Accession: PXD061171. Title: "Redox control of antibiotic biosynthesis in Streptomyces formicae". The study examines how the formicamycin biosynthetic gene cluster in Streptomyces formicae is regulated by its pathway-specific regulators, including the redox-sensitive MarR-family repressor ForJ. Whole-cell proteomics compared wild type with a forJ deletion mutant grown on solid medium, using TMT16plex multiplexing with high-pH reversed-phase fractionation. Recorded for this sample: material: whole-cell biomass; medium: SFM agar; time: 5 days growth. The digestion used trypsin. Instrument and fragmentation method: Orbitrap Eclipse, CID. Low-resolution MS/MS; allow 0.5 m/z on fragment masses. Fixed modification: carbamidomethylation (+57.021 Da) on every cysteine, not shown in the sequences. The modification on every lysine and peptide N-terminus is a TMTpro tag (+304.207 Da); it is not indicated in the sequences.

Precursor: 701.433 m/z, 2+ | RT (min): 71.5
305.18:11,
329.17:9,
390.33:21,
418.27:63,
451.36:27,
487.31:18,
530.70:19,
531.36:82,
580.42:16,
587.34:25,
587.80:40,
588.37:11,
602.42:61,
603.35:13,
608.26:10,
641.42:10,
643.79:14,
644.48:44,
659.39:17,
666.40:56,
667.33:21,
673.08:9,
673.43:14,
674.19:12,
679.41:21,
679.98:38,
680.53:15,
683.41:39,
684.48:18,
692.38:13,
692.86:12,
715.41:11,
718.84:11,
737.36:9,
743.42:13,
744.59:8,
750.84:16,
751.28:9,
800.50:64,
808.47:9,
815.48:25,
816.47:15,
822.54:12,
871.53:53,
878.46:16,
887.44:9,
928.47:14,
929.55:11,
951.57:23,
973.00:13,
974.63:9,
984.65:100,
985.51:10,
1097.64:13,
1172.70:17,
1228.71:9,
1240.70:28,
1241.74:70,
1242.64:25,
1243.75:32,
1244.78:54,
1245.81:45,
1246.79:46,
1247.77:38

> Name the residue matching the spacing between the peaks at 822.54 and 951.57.
Here the gap is 129.03, a match for glutamate (E) with its residue mass of 129.04.

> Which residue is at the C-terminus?
Lysine, K.

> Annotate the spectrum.
451.36 is y1+, 580.42 is y2+, 743.42 is y3+, 800.50 is y4+, 871.53 is y5+, 984.65 is y6+, 418.27 is b1+, 531.36 is b2+, 602.42 is b3+, 659.39 is b4+, 822.54 is b5+, 951.57 is b6+, 641.42 is b4-H2O+, 390.33 is a1+, 692.38 is parent-H2O++, 603.35 is b3+ iso1, 985.51 is y6+ iso1

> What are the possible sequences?
ILAGYEK - firm

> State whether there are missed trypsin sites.
Count: 0.

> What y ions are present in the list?
y1, y2, y3, y4, y5 and y6.

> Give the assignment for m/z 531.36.
m/z 531.36 is b2+: the first 2 residues (IL), charge 1+.

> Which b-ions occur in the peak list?
b1, b2, b3, b4, b5 and b6.